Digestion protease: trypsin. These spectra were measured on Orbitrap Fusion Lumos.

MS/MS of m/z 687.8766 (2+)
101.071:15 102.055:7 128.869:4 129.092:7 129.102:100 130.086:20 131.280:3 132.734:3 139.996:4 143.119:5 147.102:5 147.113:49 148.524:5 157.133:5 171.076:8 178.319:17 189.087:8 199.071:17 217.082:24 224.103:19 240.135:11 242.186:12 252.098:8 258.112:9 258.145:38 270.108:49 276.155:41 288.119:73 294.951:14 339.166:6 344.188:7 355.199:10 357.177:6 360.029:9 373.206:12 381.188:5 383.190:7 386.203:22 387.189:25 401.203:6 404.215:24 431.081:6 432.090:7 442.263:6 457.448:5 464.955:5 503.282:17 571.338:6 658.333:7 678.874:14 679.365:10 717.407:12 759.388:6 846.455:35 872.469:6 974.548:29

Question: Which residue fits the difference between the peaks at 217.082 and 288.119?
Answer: Difference 71.037, in line with alanine (A) (residue mass 71.037).

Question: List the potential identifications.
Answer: ESALKETLVQEK
P(correct): 99%
Alternatives: nothing close

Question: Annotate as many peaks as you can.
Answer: 101.071 is imm(Q), 102.055 is a1, 129.102 is y1-18, 130.086 is y1-17, 147.113 is y1, 189.087 is a2, 199.071 is b2-18, 217.082 is b2, 242.186 is int. LK, 258.145 is y2-18, 270.108 is b3-18, 276.155 is y2, 288.119 is b3, 339.166 is int. VQE-18, 357.177 is int. VQE, 373.206 is a4, 383.190 is b4-18, 386.203 is y3-18, 387.189 is y3-17, 401.203 is b4, 404.215 is y3, 442.263 is int. ALKE, 503.282 is y4, 678.874 is parent-18^2, 679.365 is parent-17^2, 717.407 is y6, 759.388 is b7, 846.455 is y7, 872.469 is b8, 974.548 is y8